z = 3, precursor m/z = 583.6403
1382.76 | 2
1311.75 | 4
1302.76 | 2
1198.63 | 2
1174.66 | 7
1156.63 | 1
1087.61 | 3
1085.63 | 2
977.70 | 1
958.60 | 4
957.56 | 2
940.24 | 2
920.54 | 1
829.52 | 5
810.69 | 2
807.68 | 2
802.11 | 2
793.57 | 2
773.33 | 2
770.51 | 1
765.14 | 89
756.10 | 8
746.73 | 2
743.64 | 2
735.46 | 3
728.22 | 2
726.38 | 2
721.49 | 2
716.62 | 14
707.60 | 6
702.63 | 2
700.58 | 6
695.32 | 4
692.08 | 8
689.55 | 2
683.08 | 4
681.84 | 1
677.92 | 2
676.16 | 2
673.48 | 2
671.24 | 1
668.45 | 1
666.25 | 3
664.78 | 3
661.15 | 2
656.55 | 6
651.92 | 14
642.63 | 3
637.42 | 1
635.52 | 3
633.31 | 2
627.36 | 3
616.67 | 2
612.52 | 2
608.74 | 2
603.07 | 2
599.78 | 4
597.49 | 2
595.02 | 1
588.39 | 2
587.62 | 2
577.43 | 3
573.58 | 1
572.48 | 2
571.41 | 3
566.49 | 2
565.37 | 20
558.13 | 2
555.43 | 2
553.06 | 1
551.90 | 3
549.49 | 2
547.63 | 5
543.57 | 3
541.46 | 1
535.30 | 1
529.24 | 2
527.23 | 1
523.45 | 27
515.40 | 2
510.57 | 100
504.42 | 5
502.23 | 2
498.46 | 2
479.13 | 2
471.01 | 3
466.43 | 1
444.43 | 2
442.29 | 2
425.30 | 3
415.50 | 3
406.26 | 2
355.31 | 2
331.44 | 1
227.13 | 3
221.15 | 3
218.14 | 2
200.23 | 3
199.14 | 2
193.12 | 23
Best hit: GYPEKSEEEKQLLAK, probability 99%
PTMs: none | Molecular formula: C77H125N19O27 | Error: -0.1 ppm | Intensity explained: 55% | Cleavages seen: 10 of 14 | Protein match: Voltage-dependent L-type calcium channel subunit alpha (CACNA1S, A0ABM5G7D1) | Species: Pogona vitticeps
Assignments: y2+ = 218.14, y6+ = 700.58, y7+ = 829.52, y7++ = 415.50, y8+ = 958.60, y9+ = 1087.61, y10+ = 1174.66, y11++ = 651.92, y12++ = 716.62, y13++ = 765.14, y13+++ = 510.57, b2+ = 221.15, b14++ = 802.11, y2-H2O+ = 200.23, y13-H2O++ = 756.10, a2+ = 193.12

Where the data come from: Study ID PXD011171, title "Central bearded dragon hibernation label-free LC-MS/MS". The sample originates from Pogona vitticeps. The proteins underwent trypsin digestion. MS/MS acquired on Orbitrap Fusion Lumos. Fragment m/z values are accurate only to about 0.5.